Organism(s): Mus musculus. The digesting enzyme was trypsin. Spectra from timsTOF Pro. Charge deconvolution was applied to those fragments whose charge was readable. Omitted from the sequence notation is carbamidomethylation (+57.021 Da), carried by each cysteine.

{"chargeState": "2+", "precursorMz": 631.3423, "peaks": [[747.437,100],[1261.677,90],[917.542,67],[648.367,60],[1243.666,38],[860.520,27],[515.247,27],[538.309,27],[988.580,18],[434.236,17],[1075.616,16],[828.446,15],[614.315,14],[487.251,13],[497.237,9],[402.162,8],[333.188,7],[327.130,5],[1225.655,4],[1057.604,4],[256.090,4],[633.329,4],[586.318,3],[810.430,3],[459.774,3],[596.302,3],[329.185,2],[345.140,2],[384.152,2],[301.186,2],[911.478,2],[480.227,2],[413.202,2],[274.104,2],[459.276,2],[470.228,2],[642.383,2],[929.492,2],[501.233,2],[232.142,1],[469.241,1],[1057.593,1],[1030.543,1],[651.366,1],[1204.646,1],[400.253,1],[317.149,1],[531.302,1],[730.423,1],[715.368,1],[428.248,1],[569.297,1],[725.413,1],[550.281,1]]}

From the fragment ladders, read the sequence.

With a charge of 2+, the precursor at m/z 631.3423 amounts to 1260.670 Da as a neutral molecule.

y series | from C-terminus | start H2O + H+ (19.018):
y2 232.142: +213.124 = a gap that could be G + R, or N + V
y3 333.188: +101.046 = T
y4 434.236: +101.048 = T
y(n) 648.367: +214.131 = a gap that could be L/I + T
y(n) 747.437: +99.070 = V
y(n) 860.520: +113.083 = L/I
y(n) 917.542: +57.022 = G
y(n) 988.580: +71.038 = A
y(n) 1075.616: +87.036 = S
y(n) 1204.646: +129.030 = E
Remainder from the last y ion to MH+: 57.03 = G

b series, N-terminal end first, starting from the mass of a proton (1.007):
b(n) 274.104: +273.097 = a gap that could be C(+57.02) + L/I, or S + W
b(n) 345.140: +71.036 = A
b(n) 402.162: +57.022 = G
b(n) 515.247: +113.085 = L/I
b(n) 614.315: +99.068 = V
b(n) 828.446: +214.131 = a gap that could be L/I + T
b(n) 929.492: +101.046 = T
b(n) 1030.543: +101.051 = T
Interval from the last b ion to the full peptide (MH+ less H2O): 213.12 = a gap that could be G + R, or N + V

These singly charged ions give only part of the sequence: GESAGLV[gap 214.131]TT[gap 213.124]. Read L as L or I.

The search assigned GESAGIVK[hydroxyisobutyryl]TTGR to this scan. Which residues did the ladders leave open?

- K[hydroxyisobutyryl]: calculated 214.132, observed 214.131
- GR: calculated 213.123, observed 213.124
Peptide mass: 1260.667 Da (calculated).

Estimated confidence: good, 90%
Identified fragments: 232.142 -> y2, 256.090 -> b3-H2O, 274.104 -> b3, 327.130 -> b4-H2O, 329.185 -> int(SAGI), 333.188 -> y3, 345.140 -> b4, 384.152 -> b5-H2O, 402.162 -> b5, 434.236 -> y4, 459.276 -> y8++, 487.251 -> a6, 497.237 -> b6-H2O, 515.247 -> b6, 538.309 -> y10++, 586.318 -> a7, 596.302 -> b7-H2O, 614.315 -> b7, 648.367 -> y5, 747.437 -> y6, 810.430 -> b8-H2O, 828.446 -> b8, 860.520 -> y7, 911.478 -> b9-H2O, 917.542 -> y8, 929.492 -> b9, 988.580 -> y9, 1030.543 -> b10, 1057.604 -> y10-H2O, 1075.616 -> y10, 1204.646 -> y11, 1261.677 -> parent